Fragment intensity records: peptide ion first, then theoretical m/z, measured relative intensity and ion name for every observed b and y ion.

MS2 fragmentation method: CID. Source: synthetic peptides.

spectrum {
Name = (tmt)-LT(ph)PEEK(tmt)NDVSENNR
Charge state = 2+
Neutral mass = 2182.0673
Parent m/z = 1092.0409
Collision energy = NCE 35
343.254/60 b1
403.205/70 y3
524.268/150 b2
532.247/50 y4
619.279/90 y5
652.841/40 y9^2
717.363/60 y10^2
718.348/599 y6
750.364/100 b4
781.884/80 y11^2
782.905/50 b9^2
830.410/500 y12^2
833.375/110 y7
879.406/120 b5
920.917/50 y13^2
947.418/80 y8
947.964/50 b12^2
1004.985/170 b13^2
1236.664/30 b6
1304.676/170 y9
1350.707/20 b7
1433.718/140 y10
1465.734/280 b8
1564.802/60 b9
1659.814/999 y12
1780.877/30 b11
1840.828/10 y13
1894.920/20 b12
}

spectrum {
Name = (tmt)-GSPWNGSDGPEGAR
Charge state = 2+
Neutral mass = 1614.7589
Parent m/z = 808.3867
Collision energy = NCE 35
287.192/20 b1
303.178/70 y3
374.224/60 b2
529.273/20 y5
586.294/999 y6
657.356/60 b4
701.321/10 y7
771.399/90 b5
788.353/10 y8
828.420/30 b6
845.375/40 y9
915.452/40 b7
959.418/40 y10
1030.479/959 b8
1087.501/40 b9
1145.497/10 y11
1242.550/100 y12
1313.596/60 b11
1329.582/10 y13
1441.655/40 b13
}

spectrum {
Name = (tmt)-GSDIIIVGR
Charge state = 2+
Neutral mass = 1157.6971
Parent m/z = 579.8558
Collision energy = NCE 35
175.119/60 y1
232.140/20 y2
287.192/30 b1
331.209/50 y3
374.224/30 b2
444.293/60 y4
489.251/979 b3
557.377/210 y5
602.335/190 b4
670.461/999 y6
715.419/559 b5
785.488/40 y7
828.503/440 b6
872.520/70 y8
927.571/170 b7
984.593/180 b8
}

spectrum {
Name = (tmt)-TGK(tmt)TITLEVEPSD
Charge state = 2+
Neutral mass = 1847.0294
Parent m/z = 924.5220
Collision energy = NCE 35
318.130/30 y3
530.842/40 b6^2
587.384/50 b7^2
651.905/340 b8^2
701.440/280 b9^2
765.961/999 b10^2
814.487/50 b11^2
846.545/10 b4
858.003/50 b12^2
959.629/30 b5
1060.677/20 b6
1173.761/30 b7
1302.803/50 b8
1401.872/60 b9
1530.914/140 b10
}

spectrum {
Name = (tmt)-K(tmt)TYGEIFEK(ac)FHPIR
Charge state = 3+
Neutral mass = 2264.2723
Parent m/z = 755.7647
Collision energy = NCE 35
288.203/30 y2
294.218/30 b1^2
335.195/10 y5^2
344.742/80 b2^2
385.256/350 y3
420.248/40 y6^2
426.273/110 b3^2
454.784/150 b4^2
484.769/40 y7^2
519.305/999 b5^2
522.315/280 y4
558.303/80 y8^2
575.847/539 b6^2
587.428/100 b1
614.846/50 y9^2
649.381/390 b7^2
669.383/290 y5
679.367/50 y10^2
688.476/190 b2
707.878/60 y11^2
713.903/470 b8^2
789.409/80 y12^2
798.956/889 b9^2
839.489/330 y6
851.539/80 b3
872.490/440 b10^2
908.561/30 b4
941.019/240 b11^2
968.531/310 y7
989.546/70 b12^2
1037.603/180 b5
1046.088/370 b13^2
1115.600/360 y8
1150.687/100 b6
1228.684/120 y9
1297.756/50 b7
1357.726/30 y10
1414.748/80 y11
1426.798/50 b8
1577.811/20 y12
1596.904/30 b9
1678.859/20 y13
1743.972/30 b10
}

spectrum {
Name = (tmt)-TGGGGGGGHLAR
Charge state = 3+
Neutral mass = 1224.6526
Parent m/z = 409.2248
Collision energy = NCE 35
175.119/263 y1
246.156/473 y2
248.653/631 y4^2
277.164/158 y5^2
305.675/368 y6^2
331.218/526 b1
334.185/421 y7^2
359.240/999 y3
362.696/368 y8^2
388.239/421 b2
391.207/736 y9^2
419.718/421 y10^2
434.217/683 b9^2
445.261/105 b3
448.228/105 y11^2
490.759/368 b10^2
496.299/421 y4
502.282/315 b4
526.278/263 b11^2
553.320/210 y5
559.304/315 b5
610.342/210 y6
616.325/263 b6
667.363/53 y7
673.347/105 b7
730.368/315 b8
}

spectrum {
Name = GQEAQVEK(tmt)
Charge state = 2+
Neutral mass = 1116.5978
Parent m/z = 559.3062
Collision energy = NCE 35
186.087/80 b2
315.130/90 b3
366.726/20 y4^2
376.276/400 y1
386.167/150 b4
402.245/20 y5^2
466.766/110 y6^2
505.318/999 y2
514.226/230 b5
530.795/20 y7^2
604.387/589 y3
613.294/529 b6
732.445/310 y4
742.337/170 b7
803.482/210 y5
932.525/80 y6
}

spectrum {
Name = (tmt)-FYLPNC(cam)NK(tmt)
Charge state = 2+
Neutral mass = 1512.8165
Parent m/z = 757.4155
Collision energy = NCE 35
376.276/60 y1
377.239/180 b1
431.226/20 y5^2
487.768/10 y6^2
490.319/40 y2
540.302/410 b2
650.349/60 y3
653.386/659 b3
764.392/20 y4
861.445/999 y5
864.482/30 b5
974.529/190 y6
1024.512/10 b6
1137.592/210 y7
1138.555/100 b7
}

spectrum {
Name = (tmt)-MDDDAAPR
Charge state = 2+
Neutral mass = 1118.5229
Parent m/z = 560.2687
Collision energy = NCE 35
175.119/26 y1
272.172/53 y2
361.211/26 b1
414.246/946 y4
476.238/158 b2
529.273/605 y5
591.265/315 b3
644.300/105 y6
706.292/999 b4
759.327/53 y7
777.329/79 b5
848.366/210 b6
945.419/53 b7
}

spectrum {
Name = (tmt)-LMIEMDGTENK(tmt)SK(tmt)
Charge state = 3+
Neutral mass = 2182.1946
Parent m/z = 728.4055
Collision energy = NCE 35
343.254/80 b1
376.276/50 y1
410.786/20 y3^2
463.308/60 y2
467.808/90 y4^2
474.295/100 b2
532.329/40 y5^2
582.853/30 y6^2
587.379/70 b3
611.364/999 y7^2
668.877/90 y8^2
716.421/90 b4
734.398/60 y9^2
798.919/110 y10^2
820.566/20 y3
847.462/60 b5
855.461/130 y11^2
860.954/60 b11^2
904.470/50 b12^2
920.981/220 y12^2
934.609/30 y4
962.489/330 b6
1019.510/20 b7
1063.651/30 y5
1120.558/10 b8
1221.720/30 y7
1249.601/20 b9
}

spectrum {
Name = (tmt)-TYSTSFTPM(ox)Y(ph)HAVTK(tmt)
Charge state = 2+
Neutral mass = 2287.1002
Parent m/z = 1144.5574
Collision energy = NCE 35
331.218/10 b1
376.276/220 y1
477.323/400 y2
494.281/110 b2
576.392/180 y3
581.313/90 b3
636.306/30 y8^2
647.429/250 y4
682.361/170 b4
686.830/20 y9^2
769.393/250 b5
784.488/190 y5
803.881/40 y11^2
821.347/30 b11^2
854.404/30 y12^2
897.920/40 y13^2
906.399/60 b13^2
916.461/569 b6
956.923/40 b14^2
979.452/100 y14^2
1017.509/999 b7
1027.517/120 y6
1114.562/400 b8
1174.553/140 y7
1261.597/60 b9
1271.606/569 y8
1372.653/330 y9
1504.627/40 b10
1519.722/70 y10
1606.754/130 y11
1641.686/60 b11
1707.802/20 y12
1712.723/60 b12
1794.833/80 y13
1811.791/90 b13
1957.897/30 y14
}

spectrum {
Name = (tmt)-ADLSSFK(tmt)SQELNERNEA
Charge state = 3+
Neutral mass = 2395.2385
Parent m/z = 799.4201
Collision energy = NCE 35
301.207/50 b1
416.234/390 b2
489.242/160 y4
529.318/70 b3
595.276/10 y10^2
604.358/180 b7^2
616.350/80 b4
618.284/40 y5
647.874/90 b8^2
703.382/110 b5
711.903/160 b9^2
732.327/110 y6
773.905/80 y11^2
776.425/629 b10^2
832.967/190 b11^2
845.411/210 y7
847.439/80 y12^2
850.451/40 b6
889.988/350 b12^2
890.955/160 y13^2
934.471/160 y14^2
954.509/450 b13^2
974.454/90 y8
991.013/999 y15^2
1032.560/30 b14^2
1048.526/190 y16^2
1089.581/20 b15^2
1102.512/90 y9
1189.544/120 y10
}

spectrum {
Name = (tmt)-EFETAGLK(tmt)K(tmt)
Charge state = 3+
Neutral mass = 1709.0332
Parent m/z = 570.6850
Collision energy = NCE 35
359.213/230 b1
367.270/110 y2^2
376.276/230 y1
423.812/80 y3^2
452.323/320 y4^2
487.842/240 y5^2
506.281/110 b2
538.366/579 y6^2
602.887/250 y7^2
635.324/330 b3
667.890/370 b8^2
676.421/999 y8^2
733.534/110 y2
736.371/90 b4
807.409/100 b5
846.618/30 y3
864.430/90 b6
903.639/60 y4
974.676/30 y5
977.514/70 b7
1075.724/10 y6
}